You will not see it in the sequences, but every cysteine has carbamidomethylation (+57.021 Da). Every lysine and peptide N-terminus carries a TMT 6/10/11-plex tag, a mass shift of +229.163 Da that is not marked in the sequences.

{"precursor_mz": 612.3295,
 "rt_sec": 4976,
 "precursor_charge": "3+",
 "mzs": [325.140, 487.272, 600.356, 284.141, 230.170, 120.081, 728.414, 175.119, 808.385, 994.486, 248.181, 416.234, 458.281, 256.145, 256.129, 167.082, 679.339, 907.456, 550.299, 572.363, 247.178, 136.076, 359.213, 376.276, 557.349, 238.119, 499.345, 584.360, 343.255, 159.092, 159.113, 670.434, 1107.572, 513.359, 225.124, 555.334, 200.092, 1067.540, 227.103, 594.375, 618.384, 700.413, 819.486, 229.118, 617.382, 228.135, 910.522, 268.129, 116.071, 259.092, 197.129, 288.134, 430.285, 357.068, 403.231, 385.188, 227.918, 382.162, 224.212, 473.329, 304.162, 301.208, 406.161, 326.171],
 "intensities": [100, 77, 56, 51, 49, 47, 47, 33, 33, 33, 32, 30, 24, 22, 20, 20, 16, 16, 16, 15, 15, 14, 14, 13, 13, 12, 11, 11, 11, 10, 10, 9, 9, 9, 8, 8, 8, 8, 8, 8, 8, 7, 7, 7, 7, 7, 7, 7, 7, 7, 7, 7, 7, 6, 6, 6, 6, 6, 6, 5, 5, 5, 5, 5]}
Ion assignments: y1 +R 175.119; y2 +E 304.162; y3 +V 403.231; y4 +F 550.299; y5 +E 679.339; y6 +E 808.385; y7 +V 907.456; y8 +S 994.486; y9 +L 1107.572; b1 +A 301.208; b2 +D 416.234; b3 +A 487.272; b4 +L 600.356; b5 +Q 728.414; b7-H2O 910.522; a4 572.363; internal-EEF 406.161; immonium F 120.081; tag ion 230.170
Putative IDs:
  ADALQLSVEEFVER (99%)
PTMs: only the fixed ones
Formula: C78[13C]4H132N19[15N]O27
Calculated monoisotopic mass: 1833.9675 Da
Mass error: -0.5 ppm
Source protein: Bifunctional arginine demethylase and lysyl-hydroxylase JMJD6 (JMJD6, Q6NYC1)
Location: 49-62
Order not fixed by the main ion series: none

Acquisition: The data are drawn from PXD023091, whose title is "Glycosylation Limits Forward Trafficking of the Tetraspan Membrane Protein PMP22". The sample analysed here came from Homo sapiens. Sample conditions: strain: HEK293; material: cell lysate; treatment: anti-myc co-immunoprecipitation (PMP22 bait); extract: anti-myc immunoprecipitate; method: TMT 6-plex, MudPIT LC-MS/MS. Digestion of the proteins employed trypsin. Dissociation method: HCD.